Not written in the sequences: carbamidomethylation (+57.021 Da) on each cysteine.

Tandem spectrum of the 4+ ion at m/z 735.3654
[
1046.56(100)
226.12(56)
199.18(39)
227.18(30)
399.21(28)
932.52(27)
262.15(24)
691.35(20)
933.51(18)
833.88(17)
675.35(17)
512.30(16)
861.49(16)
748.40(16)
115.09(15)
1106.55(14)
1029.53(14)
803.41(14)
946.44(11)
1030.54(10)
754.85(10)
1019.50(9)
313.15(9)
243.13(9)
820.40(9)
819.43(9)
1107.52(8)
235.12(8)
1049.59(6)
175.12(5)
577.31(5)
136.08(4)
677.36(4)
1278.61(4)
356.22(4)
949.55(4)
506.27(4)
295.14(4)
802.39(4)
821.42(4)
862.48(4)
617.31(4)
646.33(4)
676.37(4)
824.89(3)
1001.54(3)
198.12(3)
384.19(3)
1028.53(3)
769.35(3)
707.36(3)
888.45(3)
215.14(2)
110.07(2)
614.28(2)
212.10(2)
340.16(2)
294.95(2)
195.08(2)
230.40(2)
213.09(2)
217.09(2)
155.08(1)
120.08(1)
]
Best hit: ILEPHSALANPQSATETASSEQYLHSR with an M+1 precursor
Confidence: 90%
Calculated mass: 2936.4264 Da; Protein match: Arginine vasopressin-induced protein 1 (AVPI1, Q5T686); Residues whose order the peaks leave open: P4-S6, P11-Q12, S13-A14, T15-E16, T17-S19, S20-E21
Identified fragments:
[
1046.56(100) b10
226.12(56) internal PQ
199.18(39) a2
227.18(30) b2
399.21(28) y3
932.52(27) b9
262.15(24) y2
691.35(20) ?
933.51(18) ?
833.88(17) y15(2+)
675.35(17) y5
512.30(16) y4
861.49(16) b8
748.40(16) b7
115.09(15) ?
1106.55(14) ?
1029.53(14) b10-NH3
803.41(14) y6
946.44(11) y17(2+)
1030.54(10) ?
754.85(10) y13(2+)
1019.50(9) y8
313.15(9) internal PQS
243.13(9) internal LE
820.40(9) ?
819.43(9) ?
1107.52(8) ?
235.12(8) internal PH
1049.59(6) ?
175.12(5) y1
577.31(5) internal PHSALA
136.08(4) imm Y
677.36(4) b6
1278.61(4) y11
356.22(4) b3
949.55(4) ?
506.27(4) internal PHSAL
295.14(4) internal PQS-H2O
802.39(4) ?
821.42(4) b16-H2O(2+)
862.48(4) ?
617.31(4) ?
646.33(4) ?
676.37(4) ?
824.89(3) y15-H2O(2+)
1001.54(3) ?
198.12(3) internal PQ-CO
384.19(3) internal PQSA
1028.53(3) ?
769.35(3) ?
707.36(3) ?
888.45(3) ?
215.14(2) internal LE-CO
110.07(2) imm H
614.28(2) ?
212.10(2) internal NP
340.16(2) internal NPQ
294.95(2) ?
195.08(2) ?
230.40(2) ?
213.09(2) ?
217.09(2) ?
155.08(1) ?
120.08(1) ?
]

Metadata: The sample comes from Homo sapiens. Digestion enzyme: trypsin. Fragmentation type: HCD.